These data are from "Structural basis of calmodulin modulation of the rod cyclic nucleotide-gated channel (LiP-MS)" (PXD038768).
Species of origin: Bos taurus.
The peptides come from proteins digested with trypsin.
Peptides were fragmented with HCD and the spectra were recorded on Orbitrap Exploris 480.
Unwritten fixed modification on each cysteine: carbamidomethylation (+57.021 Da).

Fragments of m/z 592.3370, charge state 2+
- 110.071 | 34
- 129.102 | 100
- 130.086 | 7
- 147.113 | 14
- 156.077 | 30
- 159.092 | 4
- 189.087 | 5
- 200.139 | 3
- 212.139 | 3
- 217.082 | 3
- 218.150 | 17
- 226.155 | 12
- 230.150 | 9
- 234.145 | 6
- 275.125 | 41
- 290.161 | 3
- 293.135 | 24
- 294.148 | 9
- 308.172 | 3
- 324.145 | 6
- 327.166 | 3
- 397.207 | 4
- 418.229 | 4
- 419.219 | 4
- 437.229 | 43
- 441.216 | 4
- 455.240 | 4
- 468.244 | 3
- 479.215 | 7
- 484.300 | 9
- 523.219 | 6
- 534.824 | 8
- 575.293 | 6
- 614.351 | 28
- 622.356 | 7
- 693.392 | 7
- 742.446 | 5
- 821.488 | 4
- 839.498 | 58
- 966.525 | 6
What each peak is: 147.113 y1, 218.150 y2, 418.229 y4, 614.351 y6, 742.446 y7, 839.498 y8, 484.300 y9^2+, 534.824 y10^2+, 217.082 b2, 966.525 b9, 129.102 y1-18, 130.086 y1-17, 200.139 y2-18, 821.488 y8-18, 327.166 b3-18, 189.087 a2, 397.207 PVAE internal, 468.244 PVAEA internal, 622.356 PKPVAE internal
Hits:
#1 DTKPKPVAEAK 99%
Mods: none; Chemical formula: C52H90N14O17; Mass error: -1.2 ppm; Matched intensity: 52%; Backbone bonds with an ion: 8 of 10; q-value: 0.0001; Species: Bos taurus